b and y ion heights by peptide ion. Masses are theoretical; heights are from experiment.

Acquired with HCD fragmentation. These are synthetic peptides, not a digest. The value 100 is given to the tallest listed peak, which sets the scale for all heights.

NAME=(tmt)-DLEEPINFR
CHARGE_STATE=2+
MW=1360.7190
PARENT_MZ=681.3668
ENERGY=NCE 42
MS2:
peak 175.119 / 47.0 (y1)
peak 322.187 / 16.0 (y2)
peak 345.197 / 71.0 (b1)
peak 436.230 / 9.0 (y3)
peak 458.281 / 34.0 (b2)
peak 549.314 / 2.0 (y4)
peak 587.324 / 75.0 (b3)
peak 646.367 / 63.0 (y5)
peak 716.366 / 100.0 (b4)
peak 775.410 / 15.0 (y6)
peak 813.419 / 17.0 (b5)
peak 904.452 / 6.0 (y7)
peak 926.503 / 7.0 (b6)
peak 1017.536 / 26.0 (y8)
peak 1040.546 / 4.0 (b7)

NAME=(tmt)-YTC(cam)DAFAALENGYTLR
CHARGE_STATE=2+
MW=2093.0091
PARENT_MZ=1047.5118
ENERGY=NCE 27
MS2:
peak 175.119 / 18.2 (y1)
peak 393.234 / 38.6 (b1)
peak 494.281 / 15.9 (b2)
peak 654.312 / 6.8 (b3)
peak 723.378 / 25.0 (y6)
peak 769.339 / 100.0 (b4)
peak 840.376 / 20.5 (b5)
peak 852.421 / 11.4 (y7)
peak 965.505 / 18.2 (y8)
peak 987.444 / 22.7 (b6)
peak 1036.542 / 18.2 (y9)
peak 1058.481 / 25.0 (b7)
peak 1107.579 / 15.9 (y10)
peak 1129.519 / 18.2 (b8)
peak 1242.603 / 13.6 (b9)
peak 1254.648 / 13.6 (y11)
peak 1325.685 / 45.5 (y12)
peak 1371.645 / 11.4 (b10)
peak 1701.790 / 15.9 (y15)

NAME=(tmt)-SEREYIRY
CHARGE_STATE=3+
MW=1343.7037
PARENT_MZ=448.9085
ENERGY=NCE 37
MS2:
peak 182.081 / 37.9 (y1)
peak 301.677 / 34.8 (b3++)
peak 317.202 / 39.4 (b1)
peak 338.182 / 30.3 (y2)
peak 366.198 / 50.0 (b4++)
peak 446.245 / 48.5 (b2)
peak 447.730 / 77.3 (b5++)
peak 450.240 / 7.6 (y6++)
peak 451.266 / 100.0 (y3)
peak 504.272 / 47.0 (b6++)
peak 514.762 / 22.7 (y7++)
peak 614.330 / 65.1 (y4)
peak 743.372 / 53.0 (y5)

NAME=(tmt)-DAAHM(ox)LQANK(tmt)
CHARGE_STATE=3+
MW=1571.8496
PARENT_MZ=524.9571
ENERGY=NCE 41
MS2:
peak 312.669 / 85.0 (b4++)
peak 345.197 / 8.0 (b1)
peak 376.276 / 17.0 (y1)
peak 386.186 / 26.0 (b5++)
peak 416.234 / 22.0 (b2)
peak 442.729 / 2.0 (b6++)
peak 487.271 / 100.0 (b3)
peak 490.319 / 24.0 (y2)
peak 561.356 / 35.0 (y3)
peak 624.330 / 21.0 (b4)
peak 689.414 / 16.0 (y4)
peak 771.366 / 1.0 (b5)
peak 802.498 / 8.0 (y5)

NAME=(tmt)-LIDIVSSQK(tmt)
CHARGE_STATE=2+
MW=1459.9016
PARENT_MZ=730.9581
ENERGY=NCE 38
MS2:
peak 343.254 / 63.0 (b1)
peak 376.276 / 34.0 (y1)
peak 456.338 / 26.0 (b2)
peak 504.334 / 12.0 (y2)
peak 571.365 / 100.0 (b3)
peak 591.366 / 19.0 (y3)
peak 678.398 / 46.0 (y4)
peak 684.449 / 36.0 (b4)
peak 777.467 / 31.0 (y5)
peak 783.518 / 24.0 (b5)
peak 870.550 / 11.0 (b6)
peak 890.551 / 30.0 (y6)
peak 957.582 / 3.0 (b7)
peak 1005.578 / 25.0 (y7)
peak 1085.640 / 3.0 (b8)
peak 1118.662 / 19.0 (y8)

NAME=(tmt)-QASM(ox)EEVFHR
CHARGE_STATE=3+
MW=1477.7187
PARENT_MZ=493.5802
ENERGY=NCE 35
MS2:
peak 120.081 / 12.0 (imm. F)
peak 156.593 / 4.0 (y2++)
peak 175.119 / 64.0 (y1)
peak 230.127 / 5.0 (y3++)
peak 279.661 / 5.0 (y4++)
peak 312.178 / 20.0 (y2)
peak 459.246 / 52.0 (y3)
peak 516.298 / 100.0 (b3)
peak 558.315 / 48.0 (y4)
peak 663.333 / 23.0 (b4)
peak 687.357 / 24.0 (y5)
peak 792.376 / 8.0 (b5)
peak 816.400 / 32.0 (y6)
peak 921.419 / 10.0 (b6)

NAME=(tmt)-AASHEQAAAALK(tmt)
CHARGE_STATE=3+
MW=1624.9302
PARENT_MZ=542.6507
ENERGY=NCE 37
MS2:
peak 298.671 / 41.0 (b4++)
peak 301.207 / 4.0 (b1)
peak 363.193 / 56.0 (b5++)
peak 376.276 / 38.0 (y1)
peak 427.222 / 100.0 (b6++)
peak 459.276 / 28.0 (b3)
peak 462.740 / 60.0 (b7++)
peak 489.360 / 33.0 (y2)
peak 498.259 / 25.0 (b8++)
peak 533.778 / 11.0 (b9++)
peak 560.397 / 41.0 (y3)
peak 596.335 / 22.0 (b4)
peak 631.434 / 42.0 (y4)
peak 702.471 / 34.0 (y5)
peak 725.378 / 22.0 (b5)
peak 773.508 / 20.0 (y6)
peak 853.437 / 3.0 (b6)
peak 901.567 / 4.0 (y7)
peak 1030.609 / 2.0 (y8)

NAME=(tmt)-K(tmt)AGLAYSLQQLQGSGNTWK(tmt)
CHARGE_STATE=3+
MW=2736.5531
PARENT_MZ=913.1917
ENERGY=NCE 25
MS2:
peak 376.276 / 20.0 (y1)
peak 414.789 / 1.0 (b4++)
peak 450.308 / 4.0 (b5++)
peak 489.764 / 2.0 (y7++)
peak 531.839 / 8.0 (b6++)
peak 553.793 / 10.0 (y8++)
peak 562.355 / 17.0 (y2)
peak 575.355 / 13.0 (b7++)
peak 587.428 / 2.0 (b1)
peak 610.335 / 8.0 (y9++)
peak 631.897 / 20.0 (b8++)
peak 658.465 / 1.0 (b2)
peak 663.403 / 13.0 (y3)
peak 674.365 / 6.0 (y10++)
peak 695.927 / 48.0 (b9++)
peak 738.394 / 5.0 (y11++)
peak 759.956 / 90.0 (b10++)
peak 777.446 / 10.0 (y4)
peak 794.936 / 2.0 (y12++)
peak 816.498 / 89.0 (b11++)
peak 828.571 / 2.0 (b4)
peak 834.467 / 25.0 (y5)
peak 838.452 / 2.0 (y13++)
peak 880.527 / 100.0 (b12++)
peak 899.608 / 3.0 (b5)
peak 909.038 / 24.0 (b13++)
peak 919.984 / 1.0 (y14++)
peak 921.499 / 20.0 (y6)
peak 952.554 / 31.0 (b14++)
peak 978.521 / 76.0 (y7)
peak 981.065 / 9.0 (b15++)
peak 1038.086 / 15.0 (b16++)
peak 1062.671 / 6.0 (b6)
peak 1088.610 / 18.0 (b17++)
peak 1106.579 / 49.0 (y8)
peak 1149.703 / 5.0 (b7)
peak 1181.650 / 10.0 (b18++)
peak 1219.663 / 24.0 (y9)
peak 1262.787 / 9.0 (b8)
peak 1347.722 / 12.0 (y10)
peak 1390.846 / 9.0 (b9)
peak 1475.780 / 5.0 (y11)
peak 1518.904 / 5.0 (b10)
peak 1588.865 / 1.0 (y12)
peak 1631.989 / 4.0 (b11)

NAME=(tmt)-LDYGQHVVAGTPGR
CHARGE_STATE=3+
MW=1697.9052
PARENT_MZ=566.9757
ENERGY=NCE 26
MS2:
peak 175.119 / 2.0 (y1)
peak 329.193 / 3.0 (y3)
peak 430.241 / 2.0 (y4)
peak 447.251 / 11.0 (y9++)
peak 472.245 / 100.0 (b6++)
peak 487.262 / 20.0 (y5)
peak 521.780 / 65.0 (b7++)
peak 558.299 / 40.0 (y6)
peak 571.314 / 27.0 (b8++)
peak 606.832 / 15.0 (b9++)
peak 621.323 / 19.0 (y12++)
peak 635.343 / 2.0 (b10++)
peak 657.368 / 83.0 (y7)
peak 678.366 / 4.0 (b4)
peak 685.867 / 2.0 (b11++)
peak 756.436 / 23.0 (y8)
peak 762.904 / 1.0 (b13++)
peak 806.425 / 39.0 (b5)
peak 893.495 / 2.0 (y9)
peak 943.484 / 4.0 (b6)

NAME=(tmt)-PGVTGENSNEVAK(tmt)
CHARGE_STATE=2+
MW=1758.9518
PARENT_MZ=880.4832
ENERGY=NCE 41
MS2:
peak 376.276 / 88.5 (y1)
peak 384.244 / 100.0 (b2)
peak 447.313 / 85.1 (y2)
peak 483.313 / 73.6 (b3)
peak 546.381 / 35.6 (y3)
peak 584.361 / 27.6 (b4)
peak 641.382 / 17.2 (b5)
peak 675.424 / 8.0 (y4)
peak 770.425 / 25.3 (b6)
peak 789.467 / 9.2 (y5)
peak 876.499 / 11.5 (y6)
peak 884.468 / 25.3 (b7)
peak 971.500 / 10.3 (b8)
peak 990.542 / 9.2 (y7)
peak 1085.542 / 13.8 (b9)
peak 1214.585 / 18.4 (b10)
peak 1277.653 / 8.0 (y10)

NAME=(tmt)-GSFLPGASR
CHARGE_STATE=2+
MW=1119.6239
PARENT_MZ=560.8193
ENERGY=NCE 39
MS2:
peak 175.119 / 50.0 (y1)
peak 244.135 / 2.0 (y5++)
peak 262.151 / 7.0 (y2)
peak 287.192 / 11.0 (b1)
peak 333.188 / 3.0 (y3)
peak 374.224 / 36.0 (b2)
peak 390.210 / 5.0 (y4)
peak 487.262 / 40.0 (y5)
peak 521.292 / 100.0 (b3)
peak 600.346 / 9.0 (y6)
peak 634.376 / 78.0 (b4)
peak 731.429 / 2.0 (b5)
peak 747.415 / 6.0 (y7)
peak 788.450 / 21.0 (b6)
peak 834.447 / 6.0 (y8)
peak 859.488 / 5.0 (b7)

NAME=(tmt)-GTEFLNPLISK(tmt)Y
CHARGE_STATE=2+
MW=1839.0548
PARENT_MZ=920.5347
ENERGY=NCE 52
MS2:
peak 287.192 / 21.0 (b1)
peak 388.239 / 29.0 (b2)
peak 517.282 / 100.0 (b3)
peak 539.339 / 5.0 (y2)
peak 626.371 / 7.0 (y3)
peak 664.350 / 47.0 (b4)
peak 739.455 / 2.0 (y4)
peak 777.434 / 12.0 (b5)
peak 891.477 / 12.0 (b6)
peak 988.530 / 2.0 (b7)

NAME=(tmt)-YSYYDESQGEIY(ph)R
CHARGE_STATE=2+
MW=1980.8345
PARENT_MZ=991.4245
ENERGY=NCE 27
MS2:
peak 175.119 / 19.0 (y1)
peak 393.234 / 36.0 (b1)
peak 418.149 / 12.0 (y2)
peak 480.266 / 24.0 (b2)
peak 531.233 / 22.0 (y3)
peak 643.329 / 24.0 (b3)
peak 717.297 / 25.0 (y5)
peak 806.392 / 23.0 (b4)
peak 921.419 / 100.0 (b5)
peak 932.387 / 37.0 (y7)
peak 1050.462 / 36.0 (b6)
peak 1061.430 / 69.0 (y8)
peak 1137.494 / 9.0 (b7)
peak 1176.457 / 14.0 (y9)
peak 1265.552 / 14.0 (b8)
peak 1339.520 / 16.0 (y10)
peak 1451.616 / 16.0 (b10)
peak 1502.583 / 13.0 (y11)
peak 1564.700 / 4.0 (b11)
peak 1589.616 / 19.0 (y12)
peak 1807.730 / 7.0 (b12)

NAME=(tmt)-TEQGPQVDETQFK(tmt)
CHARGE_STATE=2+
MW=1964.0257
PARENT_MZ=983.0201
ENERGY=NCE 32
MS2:
peak 331.218 / 48.0 (b1)
peak 376.276 / 93.0 (y1)
peak 460.260 / 100.0 (b2)
peak 523.344 / 66.0 (y2)
peak 588.319 / 96.0 (b3)
peak 645.341 / 65.0 (b4)
peak 651.403 / 33.0 (y3)
peak 660.854 / 5.0 (y9++)
peak 689.364 / 2.0 (y10++)
peak 742.393 / 4.0 (b5)
peak 752.450 / 42.0 (y4)
peak 870.452 / 34.0 (b6)
peak 881.493 / 66.0 (y5)
peak 969.520 / 28.0 (b7)
peak 996.520 / 43.0 (y6)
peak 1084.547 / 53.0 (b8)
peak 1095.588 / 15.0 (y7)
peak 1213.590 / 16.0 (b9)
peak 1223.647 / 4.0 (y8)
peak 1314.637 / 9.0 (b10)
peak 1320.700 / 22.0 (y9)
peak 1377.721 / 29.0 (y10)
peak 1442.696 / 12.0 (b11)
peak 1505.780 / 8.0 (y11)
peak 1589.765 / 7.0 (b12)
peak 1634.822 / 6.0 (y12)